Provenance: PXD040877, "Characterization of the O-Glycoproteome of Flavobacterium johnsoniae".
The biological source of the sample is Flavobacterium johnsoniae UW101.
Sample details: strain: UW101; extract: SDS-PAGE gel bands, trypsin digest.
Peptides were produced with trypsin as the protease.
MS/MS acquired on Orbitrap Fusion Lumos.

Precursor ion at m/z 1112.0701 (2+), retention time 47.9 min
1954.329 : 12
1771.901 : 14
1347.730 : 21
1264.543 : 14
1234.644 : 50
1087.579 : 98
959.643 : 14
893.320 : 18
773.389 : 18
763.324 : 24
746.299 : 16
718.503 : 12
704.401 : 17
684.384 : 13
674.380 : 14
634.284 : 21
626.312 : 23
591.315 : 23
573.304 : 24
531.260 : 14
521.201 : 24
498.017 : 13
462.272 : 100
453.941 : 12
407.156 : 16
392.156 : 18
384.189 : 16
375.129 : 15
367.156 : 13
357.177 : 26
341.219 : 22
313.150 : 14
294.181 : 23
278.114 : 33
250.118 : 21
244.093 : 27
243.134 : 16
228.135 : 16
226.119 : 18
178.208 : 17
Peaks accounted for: 462.272 [y(4)], 1087.579 [y(10)], 1234.644 [y(11)], 278.114 [b(2)], 244.093 [int(NE)], 357.177 [int(NEL)], 573.304 [y(5)-H2O], 763.324 [b(6)], 521.201 [b(4)], 294.181 [y(2)], 626.312 [int(PQSAIE)], 591.315 [y(5)], 634.284 [b(5)], 1347.730 [y(12)], 250.118 [a(2)], 226.119 [int(PQ)], 392.156 [b(3)], 704.401 [y(6)], 407.156 [int(YNE)], 746.299 [b(6)-NH3], 384.189 [int(PQSA)], 243.134 [int(EL)], 375.129 [b(3)-NH3], 313.150 [int(PQS)]
Leading candidate: NYNELEIIFPQSAIEPAFK - confident, 99%
Modified residues: none
Chemical formula: C104H155N23O31
Bonds covered: 12 of 18
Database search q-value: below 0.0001
From protein: Uncharacterized protein (Fjoh_2059, A5FI83)
Position in protein: 1401-1419
Protein's organism: Flavobacterium johnsoniae
Precursor neutral mass: 2222.126 Da
Order not fixed by the main ion series: N1-Y2, P10-A13, P16-A17, F18-K19